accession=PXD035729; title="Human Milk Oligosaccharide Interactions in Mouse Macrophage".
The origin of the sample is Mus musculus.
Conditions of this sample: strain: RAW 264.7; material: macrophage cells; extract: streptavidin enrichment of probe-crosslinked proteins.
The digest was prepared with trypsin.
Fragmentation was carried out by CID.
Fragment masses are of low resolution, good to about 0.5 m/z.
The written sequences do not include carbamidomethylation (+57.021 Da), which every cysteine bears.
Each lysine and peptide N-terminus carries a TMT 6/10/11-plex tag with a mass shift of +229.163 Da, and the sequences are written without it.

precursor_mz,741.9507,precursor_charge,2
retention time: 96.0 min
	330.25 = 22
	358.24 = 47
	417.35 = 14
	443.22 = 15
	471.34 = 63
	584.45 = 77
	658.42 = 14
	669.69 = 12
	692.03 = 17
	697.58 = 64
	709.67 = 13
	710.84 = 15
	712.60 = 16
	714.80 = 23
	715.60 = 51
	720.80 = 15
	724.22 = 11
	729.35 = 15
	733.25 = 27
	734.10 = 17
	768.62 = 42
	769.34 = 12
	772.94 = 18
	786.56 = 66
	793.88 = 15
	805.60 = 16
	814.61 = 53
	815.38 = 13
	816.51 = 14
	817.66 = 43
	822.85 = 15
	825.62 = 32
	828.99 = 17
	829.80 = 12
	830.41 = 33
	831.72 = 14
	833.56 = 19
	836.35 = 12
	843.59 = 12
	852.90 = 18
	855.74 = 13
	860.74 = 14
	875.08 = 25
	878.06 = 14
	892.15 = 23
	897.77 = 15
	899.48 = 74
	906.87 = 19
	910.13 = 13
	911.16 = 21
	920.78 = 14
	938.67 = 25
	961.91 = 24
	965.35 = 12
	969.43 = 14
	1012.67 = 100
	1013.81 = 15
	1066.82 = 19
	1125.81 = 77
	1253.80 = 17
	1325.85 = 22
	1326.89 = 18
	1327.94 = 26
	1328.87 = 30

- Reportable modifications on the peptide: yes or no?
  The answer is no.

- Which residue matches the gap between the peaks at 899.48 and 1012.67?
  The gap is 113.19, which matches leucine or isoleucine (L/I), residue mass 113.08.

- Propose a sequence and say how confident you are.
    QLLLAGLQNAGR (0.99)

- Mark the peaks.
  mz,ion
358.24,b1 or y7^2+
417.35,y4
471.34,b2
584.45,b3
658.42,y6
697.58,b4
715.60,y7
733.25,p-H2O^2+
768.62,b5
786.56,y8
825.62,b6
899.48,y9
920.78,b7-H2O
938.67,b7
1012.67,y10
1013.81,y10 isotope
1066.82,b8
1125.81,y11

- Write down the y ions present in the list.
  y4, y6, y7, y8, y9, y10 and y11.

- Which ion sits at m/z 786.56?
  Ion: y8. m/z: 786.56. Corresponds to the last 8 residues (AGLQNAGR), charge 1+.

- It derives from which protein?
  Gag-Pol polyprotein (gag-pro-pol, G4V4Z1), residues 333 to 344; it is shared, with other genes numbering 13.